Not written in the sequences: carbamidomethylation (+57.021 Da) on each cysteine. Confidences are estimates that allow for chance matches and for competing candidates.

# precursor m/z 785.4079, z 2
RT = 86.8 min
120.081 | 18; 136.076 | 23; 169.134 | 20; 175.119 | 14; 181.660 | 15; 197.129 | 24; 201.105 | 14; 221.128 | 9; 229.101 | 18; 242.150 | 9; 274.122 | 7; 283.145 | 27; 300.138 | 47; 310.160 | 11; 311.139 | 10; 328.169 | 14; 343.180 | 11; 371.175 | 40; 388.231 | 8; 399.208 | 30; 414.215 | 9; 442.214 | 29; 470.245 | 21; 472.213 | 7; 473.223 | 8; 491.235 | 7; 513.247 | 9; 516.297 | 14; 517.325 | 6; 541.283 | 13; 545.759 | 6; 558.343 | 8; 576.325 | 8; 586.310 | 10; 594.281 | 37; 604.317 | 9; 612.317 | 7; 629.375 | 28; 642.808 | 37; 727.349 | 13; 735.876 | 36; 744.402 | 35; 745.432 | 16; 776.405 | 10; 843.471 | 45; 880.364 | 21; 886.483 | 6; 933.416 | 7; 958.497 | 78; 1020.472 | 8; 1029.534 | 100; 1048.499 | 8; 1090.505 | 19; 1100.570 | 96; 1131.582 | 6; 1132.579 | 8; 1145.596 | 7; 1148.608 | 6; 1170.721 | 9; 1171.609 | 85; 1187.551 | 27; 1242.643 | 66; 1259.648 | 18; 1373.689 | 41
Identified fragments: 175.12 = y1; 388.23 = y4; 558.34 = y6; 629.38 = y7; 744.40 = y8; 843.47 = y9; 958.50 = y10; 1029.53 = y11; 1100.57 = y12; 1171.61 = y13; 586.31 = y13++; 1242.64 = y14; 1373.69 = y15; 735.88 = y16++; 197.13 = b2; 328.17 = b3; 399.21 = b4; 470.25 = b5; 541.28 = b6; 612.32 = b7; 727.35 = b8; 310.16 = b3-H2O; 169.13 = a2; 776.41 = prec-H2O++; 201.11 = int. PM-CO; 229.10 = int. PM; 242.15 = int. AAV; 274.12 = int. MAA; 300.14 = int. PMA; 371.18 = int. PMAA; 442.21 = int. PMAAA; 513.25 = int. PMAAAA
Ranking:
  VPMAAAADVDAAVAAAR (confidence 0.99)
Formula: C66H112N20O22S; Theoretical neutral mass: 1568.7981 Da; Precursor error: +2.0 ppm; Intensity explained: 70%; Protein match: Probable aldehyde dehydrogenase (Rv0223c, I6X8S7); Location: 40-56; Observed mass: 1568.801 Da; Residues whose order the peaks leave open: A12-V13

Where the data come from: Species sampled: Mycobacterium tuberculosis H37Rv. Protease used: trypsin. Note that the instrument was Orbitrap Eclipse.